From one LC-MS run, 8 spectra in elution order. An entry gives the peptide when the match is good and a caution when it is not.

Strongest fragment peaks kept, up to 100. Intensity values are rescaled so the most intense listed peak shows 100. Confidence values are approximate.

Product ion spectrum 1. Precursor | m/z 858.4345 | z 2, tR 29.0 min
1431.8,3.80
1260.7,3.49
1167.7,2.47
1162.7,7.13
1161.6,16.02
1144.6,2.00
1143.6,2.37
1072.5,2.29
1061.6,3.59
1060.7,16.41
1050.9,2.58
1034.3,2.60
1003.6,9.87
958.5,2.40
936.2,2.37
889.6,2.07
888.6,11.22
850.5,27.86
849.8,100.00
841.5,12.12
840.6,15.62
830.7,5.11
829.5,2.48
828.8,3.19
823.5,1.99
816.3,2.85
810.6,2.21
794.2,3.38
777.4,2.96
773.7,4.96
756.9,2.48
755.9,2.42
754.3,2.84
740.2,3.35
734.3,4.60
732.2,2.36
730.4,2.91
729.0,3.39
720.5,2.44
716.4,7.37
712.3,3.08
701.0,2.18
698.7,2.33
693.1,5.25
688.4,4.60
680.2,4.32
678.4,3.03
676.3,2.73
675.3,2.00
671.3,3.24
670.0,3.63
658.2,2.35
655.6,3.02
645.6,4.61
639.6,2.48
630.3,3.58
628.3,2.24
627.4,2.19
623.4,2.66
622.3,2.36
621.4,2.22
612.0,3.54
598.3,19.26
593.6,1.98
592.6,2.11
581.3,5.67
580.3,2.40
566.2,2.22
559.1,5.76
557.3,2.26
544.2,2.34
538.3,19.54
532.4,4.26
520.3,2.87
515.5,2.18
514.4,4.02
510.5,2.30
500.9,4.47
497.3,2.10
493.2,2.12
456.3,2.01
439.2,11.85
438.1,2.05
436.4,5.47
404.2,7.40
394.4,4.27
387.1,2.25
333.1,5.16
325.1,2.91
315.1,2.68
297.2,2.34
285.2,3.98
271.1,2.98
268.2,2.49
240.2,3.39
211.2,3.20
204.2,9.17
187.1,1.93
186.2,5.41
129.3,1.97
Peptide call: QGVGNVTGN(deam)DKLQAEGK
Match probability: 98%
Labelled peaks:
129.3,y1-H2O+
204.2,y2+
268.2,b3-NH3+
285.2,b3+
325.1,b4-NH3+
404.2,y4+
439.2,b5-NH3+
456.3,b5+
514.4,y5-H2O+
532.4,y5+
538.3,b6-NH3+
627.4,y6-H2O+
645.6,y6+
810.6,b9-H2O+
849.8,parent-H2O++
888.6,y8+
889.6,y8+ 13C
1003.6,y9+
1060.7,y10+
1061.6,y10+ 13C
1143.6,y11-H2O+
1161.6,y11+
1162.7,y11+ 13C
1167.7,b12-NH3+
1260.7,y12+
1431.8,y14+

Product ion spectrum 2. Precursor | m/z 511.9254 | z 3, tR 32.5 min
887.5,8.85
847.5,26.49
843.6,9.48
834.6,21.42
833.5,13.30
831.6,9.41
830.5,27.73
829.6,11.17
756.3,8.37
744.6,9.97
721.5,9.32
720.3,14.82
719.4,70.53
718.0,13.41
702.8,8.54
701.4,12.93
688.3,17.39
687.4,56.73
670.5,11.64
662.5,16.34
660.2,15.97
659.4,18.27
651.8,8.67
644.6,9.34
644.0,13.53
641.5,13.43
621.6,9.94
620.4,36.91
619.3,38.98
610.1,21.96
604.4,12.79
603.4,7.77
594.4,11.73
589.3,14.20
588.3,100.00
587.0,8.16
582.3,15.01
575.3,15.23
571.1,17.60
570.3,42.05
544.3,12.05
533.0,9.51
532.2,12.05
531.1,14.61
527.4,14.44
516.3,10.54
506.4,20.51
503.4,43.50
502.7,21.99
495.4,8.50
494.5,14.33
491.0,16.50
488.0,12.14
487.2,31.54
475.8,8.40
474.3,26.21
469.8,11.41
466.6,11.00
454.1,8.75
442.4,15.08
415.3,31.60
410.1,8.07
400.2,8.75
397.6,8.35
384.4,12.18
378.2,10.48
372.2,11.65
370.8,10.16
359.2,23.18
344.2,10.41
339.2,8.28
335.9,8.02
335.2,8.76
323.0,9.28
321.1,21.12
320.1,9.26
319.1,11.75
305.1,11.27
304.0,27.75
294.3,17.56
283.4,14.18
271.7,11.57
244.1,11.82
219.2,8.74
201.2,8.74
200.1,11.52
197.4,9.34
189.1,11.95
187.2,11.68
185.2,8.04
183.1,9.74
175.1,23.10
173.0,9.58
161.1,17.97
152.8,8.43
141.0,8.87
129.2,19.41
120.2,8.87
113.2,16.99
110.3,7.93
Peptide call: (carb)-RTADTVQGSTDLAR
Match probability: 90%
Labelled peaks:
175.1,y1+
200.1,b1+
344.2,a3+ or b6++
372.2,b3+
415.3,y8-H2O++
474.3,y4+
487.2,b4+
570.3,b5-H2O+
571.1,b5-H2O+ 13C
575.3,y5+
588.3,b5+ or b11++
662.5,y6+
687.4,b6+
688.3,b6+ 13C
719.4,y7+
720.3,y7+ 13C
847.5,y8+

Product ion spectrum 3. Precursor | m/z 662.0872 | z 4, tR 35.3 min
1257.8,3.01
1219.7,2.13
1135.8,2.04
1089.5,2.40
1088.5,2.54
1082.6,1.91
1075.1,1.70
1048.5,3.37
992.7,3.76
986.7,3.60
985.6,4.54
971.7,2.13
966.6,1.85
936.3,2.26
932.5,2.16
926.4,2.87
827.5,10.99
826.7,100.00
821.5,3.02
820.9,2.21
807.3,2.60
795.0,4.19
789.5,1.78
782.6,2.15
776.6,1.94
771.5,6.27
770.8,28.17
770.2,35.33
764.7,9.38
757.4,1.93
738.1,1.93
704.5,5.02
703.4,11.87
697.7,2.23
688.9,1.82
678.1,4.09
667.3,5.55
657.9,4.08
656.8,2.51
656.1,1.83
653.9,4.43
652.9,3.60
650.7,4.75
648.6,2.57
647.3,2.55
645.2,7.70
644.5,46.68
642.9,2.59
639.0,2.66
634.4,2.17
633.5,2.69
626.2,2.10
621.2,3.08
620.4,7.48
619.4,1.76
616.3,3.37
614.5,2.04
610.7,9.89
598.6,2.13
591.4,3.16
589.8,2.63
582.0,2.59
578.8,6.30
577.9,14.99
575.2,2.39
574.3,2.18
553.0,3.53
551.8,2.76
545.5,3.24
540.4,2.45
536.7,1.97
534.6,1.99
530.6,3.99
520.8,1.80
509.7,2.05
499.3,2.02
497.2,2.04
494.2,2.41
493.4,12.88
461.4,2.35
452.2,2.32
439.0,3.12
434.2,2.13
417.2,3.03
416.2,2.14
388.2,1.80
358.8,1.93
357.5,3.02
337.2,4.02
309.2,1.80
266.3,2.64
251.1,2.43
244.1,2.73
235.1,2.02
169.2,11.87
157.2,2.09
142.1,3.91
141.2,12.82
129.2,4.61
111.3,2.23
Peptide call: APPAPPDRTEAGPPAPHPGQEGGLTAR isolated at M+1
Match probability: 99%
Labelled peaks:
141.2,a2+
169.2,b2+
266.3,b3+
337.2,b4+
434.2,b5+
493.4,y10++
574.3,y6+
610.7,y12++
678.1,b14++
703.4,y7+
704.5,y7+ 13C
770.2,y23+++
771.5,y16++
971.7,b20++
985.6,y10+
986.7,y10+ 13C
1219.7,y12+
1257.8,b13+

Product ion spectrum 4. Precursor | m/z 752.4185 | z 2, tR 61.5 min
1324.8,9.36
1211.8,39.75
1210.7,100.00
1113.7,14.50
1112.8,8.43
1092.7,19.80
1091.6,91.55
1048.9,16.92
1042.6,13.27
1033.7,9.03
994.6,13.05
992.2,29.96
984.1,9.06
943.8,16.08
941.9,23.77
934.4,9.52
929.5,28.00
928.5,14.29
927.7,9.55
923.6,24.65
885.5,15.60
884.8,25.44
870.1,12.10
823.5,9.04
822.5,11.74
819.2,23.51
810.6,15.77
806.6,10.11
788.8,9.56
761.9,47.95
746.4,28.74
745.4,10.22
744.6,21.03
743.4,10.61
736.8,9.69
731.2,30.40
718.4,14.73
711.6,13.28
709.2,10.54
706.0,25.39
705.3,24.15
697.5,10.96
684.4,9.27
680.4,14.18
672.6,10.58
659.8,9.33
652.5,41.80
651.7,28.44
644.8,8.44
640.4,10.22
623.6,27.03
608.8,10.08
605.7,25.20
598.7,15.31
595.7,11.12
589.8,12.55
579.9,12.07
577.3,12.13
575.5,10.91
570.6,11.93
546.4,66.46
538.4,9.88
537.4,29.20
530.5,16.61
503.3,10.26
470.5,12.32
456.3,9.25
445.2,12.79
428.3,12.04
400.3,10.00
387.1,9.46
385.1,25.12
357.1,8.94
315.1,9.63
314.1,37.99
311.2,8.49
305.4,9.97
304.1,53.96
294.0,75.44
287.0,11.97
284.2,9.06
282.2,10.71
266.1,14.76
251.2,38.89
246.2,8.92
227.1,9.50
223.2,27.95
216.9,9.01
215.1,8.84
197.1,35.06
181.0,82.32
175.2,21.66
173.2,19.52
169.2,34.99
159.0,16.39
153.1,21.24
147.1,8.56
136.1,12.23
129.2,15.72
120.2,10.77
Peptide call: (carb)-HLPAINAAGIQEVK
Match probability: 80%
Labelled peaks:
147.1,y1+
153.1,a1+
181.0,b1+
246.2,y2+
266.1,a2+
294.0,b2+
503.3,y4+
575.5,b5+
929.5,y9+
1042.6,y10+
1113.7,y11+
1210.7,y12+
1211.8,y12+ 13C

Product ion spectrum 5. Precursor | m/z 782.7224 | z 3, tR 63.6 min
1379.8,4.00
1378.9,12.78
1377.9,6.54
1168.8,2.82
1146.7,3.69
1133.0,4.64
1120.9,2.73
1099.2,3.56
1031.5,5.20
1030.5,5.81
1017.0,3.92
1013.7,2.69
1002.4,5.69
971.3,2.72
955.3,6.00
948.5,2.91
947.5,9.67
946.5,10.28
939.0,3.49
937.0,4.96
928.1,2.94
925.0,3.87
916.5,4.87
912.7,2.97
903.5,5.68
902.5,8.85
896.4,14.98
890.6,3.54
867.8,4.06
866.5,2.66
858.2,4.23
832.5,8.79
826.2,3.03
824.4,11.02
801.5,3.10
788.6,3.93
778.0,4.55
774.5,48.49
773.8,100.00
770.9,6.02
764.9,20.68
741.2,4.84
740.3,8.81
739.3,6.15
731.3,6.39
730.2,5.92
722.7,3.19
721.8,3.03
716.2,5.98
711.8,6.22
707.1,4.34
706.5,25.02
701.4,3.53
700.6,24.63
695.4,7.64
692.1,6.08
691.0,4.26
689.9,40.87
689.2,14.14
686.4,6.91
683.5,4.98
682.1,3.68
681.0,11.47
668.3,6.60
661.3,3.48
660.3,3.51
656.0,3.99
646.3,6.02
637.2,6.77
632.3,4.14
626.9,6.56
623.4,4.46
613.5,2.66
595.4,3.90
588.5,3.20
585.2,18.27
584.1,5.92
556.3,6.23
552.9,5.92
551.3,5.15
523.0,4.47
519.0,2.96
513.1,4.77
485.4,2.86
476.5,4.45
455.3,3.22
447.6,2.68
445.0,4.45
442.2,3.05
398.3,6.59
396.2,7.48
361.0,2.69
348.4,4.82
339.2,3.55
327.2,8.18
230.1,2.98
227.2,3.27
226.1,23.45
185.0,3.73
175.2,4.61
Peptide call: (carb)-ADPQTGSVAVPIHQTTSYQFR
Match probability: 85%
Labelled peaks:
175.2,y1+
230.1,b2+
327.2,b3+
455.3,b4+
556.3,b5+
700.6,y5+ or b7+
706.5,y19+++
773.8,b15++
774.5,y13++
801.5,y6+
896.4,y16++
902.5,y7+
903.5,y7+ 13C
946.5,y17++
1377.9,y11+

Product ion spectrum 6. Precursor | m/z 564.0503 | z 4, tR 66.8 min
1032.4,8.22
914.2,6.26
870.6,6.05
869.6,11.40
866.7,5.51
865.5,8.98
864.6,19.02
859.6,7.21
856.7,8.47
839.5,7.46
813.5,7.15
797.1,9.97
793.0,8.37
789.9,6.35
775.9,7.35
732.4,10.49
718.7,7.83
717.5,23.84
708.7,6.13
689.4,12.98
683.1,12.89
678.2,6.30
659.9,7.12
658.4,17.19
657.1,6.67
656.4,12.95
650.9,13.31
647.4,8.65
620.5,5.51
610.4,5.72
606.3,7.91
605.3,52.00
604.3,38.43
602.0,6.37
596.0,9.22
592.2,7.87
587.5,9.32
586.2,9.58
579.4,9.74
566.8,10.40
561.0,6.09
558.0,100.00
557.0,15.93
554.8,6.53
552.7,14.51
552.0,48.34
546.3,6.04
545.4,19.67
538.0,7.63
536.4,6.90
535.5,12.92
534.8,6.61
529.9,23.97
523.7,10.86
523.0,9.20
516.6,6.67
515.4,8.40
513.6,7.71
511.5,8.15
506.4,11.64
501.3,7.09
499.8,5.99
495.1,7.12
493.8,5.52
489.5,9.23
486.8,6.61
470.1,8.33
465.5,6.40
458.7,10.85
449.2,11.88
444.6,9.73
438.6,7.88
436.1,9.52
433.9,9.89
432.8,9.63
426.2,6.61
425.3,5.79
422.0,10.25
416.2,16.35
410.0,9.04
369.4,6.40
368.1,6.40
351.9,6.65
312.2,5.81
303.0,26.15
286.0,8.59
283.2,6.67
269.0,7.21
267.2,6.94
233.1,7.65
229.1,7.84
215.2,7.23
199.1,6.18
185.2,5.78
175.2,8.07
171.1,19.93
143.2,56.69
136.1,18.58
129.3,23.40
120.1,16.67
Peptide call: GLDTLKVESTPTFFIN(deam)GEKR
Match probability: 98%
Labelled peaks:
120.1,Imm-F
143.2,a2+
171.1,b2+
175.2,y1+
303.0,y2+ or y5++
432.8,y7++
489.5,y4+
506.4,y8++
523.0,b10++
557.0,y9++
604.3,y5+
605.3,y10++
610.4,b6-H2O+
717.5,y6+
813.5,y14++
839.5,b8-NH3+
856.7,b8+
864.6,y7+
865.5,y7+ 13C

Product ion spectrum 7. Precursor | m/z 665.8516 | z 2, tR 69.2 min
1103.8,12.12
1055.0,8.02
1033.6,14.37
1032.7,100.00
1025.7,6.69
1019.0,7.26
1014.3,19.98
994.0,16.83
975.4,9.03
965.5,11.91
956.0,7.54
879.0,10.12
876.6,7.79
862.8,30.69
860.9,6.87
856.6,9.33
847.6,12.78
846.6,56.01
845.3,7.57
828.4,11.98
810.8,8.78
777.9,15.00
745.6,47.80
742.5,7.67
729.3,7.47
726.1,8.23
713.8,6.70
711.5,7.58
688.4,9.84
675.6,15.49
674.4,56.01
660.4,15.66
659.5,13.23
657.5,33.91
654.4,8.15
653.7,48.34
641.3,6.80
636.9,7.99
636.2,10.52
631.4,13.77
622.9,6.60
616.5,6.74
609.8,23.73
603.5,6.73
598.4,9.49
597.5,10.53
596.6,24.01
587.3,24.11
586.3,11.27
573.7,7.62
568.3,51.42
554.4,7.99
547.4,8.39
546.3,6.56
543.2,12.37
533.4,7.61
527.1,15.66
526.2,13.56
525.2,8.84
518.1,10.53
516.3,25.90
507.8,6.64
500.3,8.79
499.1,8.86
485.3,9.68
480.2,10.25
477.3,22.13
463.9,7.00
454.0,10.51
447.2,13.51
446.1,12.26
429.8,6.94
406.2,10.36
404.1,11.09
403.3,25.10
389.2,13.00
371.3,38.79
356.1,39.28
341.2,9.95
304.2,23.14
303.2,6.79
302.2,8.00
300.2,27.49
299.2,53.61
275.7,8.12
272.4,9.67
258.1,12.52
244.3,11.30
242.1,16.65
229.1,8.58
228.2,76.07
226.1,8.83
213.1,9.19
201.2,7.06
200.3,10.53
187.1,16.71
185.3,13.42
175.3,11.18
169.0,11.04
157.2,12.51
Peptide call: (carb)-AIAGETASAIVER
Match probability: 90%
Labelled peaks:
157.2,y1-H2O+
175.3,y1+
200.3,a2+
228.2,b2+
299.2,b3+
304.2,y2+
356.1,b4+
403.3,y3+
485.3,b5+
507.8,y10-H2O++
516.3,y4+
568.3,b6-H2O+
586.3,b6+
587.3,y5+
674.4,y6+
675.6,y6+ 13C
745.6,y7+
846.6,y8+
847.6,y8+ 13C
975.4,y9+
1032.7,y10+
1033.6,y10+ 13C
1103.8,y11+

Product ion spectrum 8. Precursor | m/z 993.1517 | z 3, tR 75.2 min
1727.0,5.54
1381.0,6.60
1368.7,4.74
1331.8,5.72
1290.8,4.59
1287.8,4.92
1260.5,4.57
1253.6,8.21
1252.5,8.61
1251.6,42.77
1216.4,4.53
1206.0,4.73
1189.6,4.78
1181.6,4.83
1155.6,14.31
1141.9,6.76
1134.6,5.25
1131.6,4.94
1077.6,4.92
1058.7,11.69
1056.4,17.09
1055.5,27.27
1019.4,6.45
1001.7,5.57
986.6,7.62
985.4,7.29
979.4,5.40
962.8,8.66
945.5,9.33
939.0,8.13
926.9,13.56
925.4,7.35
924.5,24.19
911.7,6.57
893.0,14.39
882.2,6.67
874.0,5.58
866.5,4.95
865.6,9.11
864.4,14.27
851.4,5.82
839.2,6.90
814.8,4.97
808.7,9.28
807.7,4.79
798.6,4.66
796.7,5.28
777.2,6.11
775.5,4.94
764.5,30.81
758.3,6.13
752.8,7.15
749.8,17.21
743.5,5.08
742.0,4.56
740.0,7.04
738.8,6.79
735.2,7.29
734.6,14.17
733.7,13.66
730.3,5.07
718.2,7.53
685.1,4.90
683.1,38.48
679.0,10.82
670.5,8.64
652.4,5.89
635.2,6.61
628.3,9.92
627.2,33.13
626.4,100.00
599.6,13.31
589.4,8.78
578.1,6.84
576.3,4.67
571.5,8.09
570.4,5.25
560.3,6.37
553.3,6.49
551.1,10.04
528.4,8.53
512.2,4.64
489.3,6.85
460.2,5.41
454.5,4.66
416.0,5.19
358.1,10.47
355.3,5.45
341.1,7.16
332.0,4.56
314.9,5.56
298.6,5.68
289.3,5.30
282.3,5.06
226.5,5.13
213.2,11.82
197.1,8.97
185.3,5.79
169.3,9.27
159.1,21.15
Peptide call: IVWK(carb)YEPKQDPSVIPVMC(cam)C(cam)DTVNR
Match probability: 60%
Not ruled out: (carb)-IVWKYEPKQDPSVIPVMC(cam)C(cam)DTVNR (confidence 15%)
Labelled peaks, assuming the first:
159.1,Imm-W
185.3,a2+
213.2,b2+
289.3,y2+
489.3,y4+
528.4,y8++
570.4,b4+
599.6,b9-H2O++
626.4,y10++
683.1,y11++
764.5,y6+
807.7,b13++
864.4,b14++ or b21+++
882.2,y15++
924.5,y7+
925.4,y7+ 13C
1055.5,y8+
1056.4,y8+ 13C
1058.7,y18++
1251.6,y10+
1252.5,y10+ 13C
1727.0,b14+

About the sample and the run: Sample from Methylorubrum extorquens PA1. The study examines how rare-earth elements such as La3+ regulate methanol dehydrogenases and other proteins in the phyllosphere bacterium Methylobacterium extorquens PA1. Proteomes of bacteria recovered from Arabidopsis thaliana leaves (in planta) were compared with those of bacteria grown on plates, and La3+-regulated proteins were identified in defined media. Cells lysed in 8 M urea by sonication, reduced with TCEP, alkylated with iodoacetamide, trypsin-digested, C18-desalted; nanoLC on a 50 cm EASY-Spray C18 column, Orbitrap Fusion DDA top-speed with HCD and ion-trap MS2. Proteolytic enzyme: trypsin. Fragmentation: HCD; instrument: Orbitrap Fusion. Fragment masses are of low resolution, good to about 0.5 m/z.